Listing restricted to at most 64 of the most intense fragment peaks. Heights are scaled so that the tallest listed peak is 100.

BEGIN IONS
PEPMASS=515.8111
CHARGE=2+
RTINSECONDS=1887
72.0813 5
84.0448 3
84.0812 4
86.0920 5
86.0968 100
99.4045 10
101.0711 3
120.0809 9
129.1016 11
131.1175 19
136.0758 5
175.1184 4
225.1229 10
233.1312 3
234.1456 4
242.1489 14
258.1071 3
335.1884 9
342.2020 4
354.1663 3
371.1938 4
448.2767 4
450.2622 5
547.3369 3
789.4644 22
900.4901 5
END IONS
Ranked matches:
- IQELVLTSK, probability 0.99
Chemical formula: C46H83N11O15 | Precursor error: +0.6 ppm | Matched intensity: 80% | Bond coverage: 6 of 8 | Species: Xenopus laevis | Observed mass: 1029.608 Da | Residues whose order the peaks leave open: I1-Q2, S8-K9
Marked peaks: imm V at 72.0813, imm E-H2O at 84.0448, imm K-NH3 at 84.0812, imm L/I at 86.0968, imm Q at 101.0711, y1-H2O+ at 129.1016, b2-NH3+ at 225.1229, y2+ at 234.1456, b2+ at 242.1489, internal QE at 258.1071, y3+ at 335.1884, internal ELV at 342.2020, b3-NH3+ at 354.1663, b3+ at 371.1938, y4+ at 448.2767, y8-H2O++ at 450.2622, y5+ at 547.3369, y7+ at 789.4644, y8-NH3+ at 900.4901

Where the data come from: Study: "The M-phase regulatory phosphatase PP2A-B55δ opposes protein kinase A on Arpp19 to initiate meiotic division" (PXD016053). This sample is of Xenopus laevis origin. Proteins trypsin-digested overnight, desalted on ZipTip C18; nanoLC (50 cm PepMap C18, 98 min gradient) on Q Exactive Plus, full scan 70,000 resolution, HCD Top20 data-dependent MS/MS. Digested with trypsin. Analysis was carried out on Q Exactive Plus.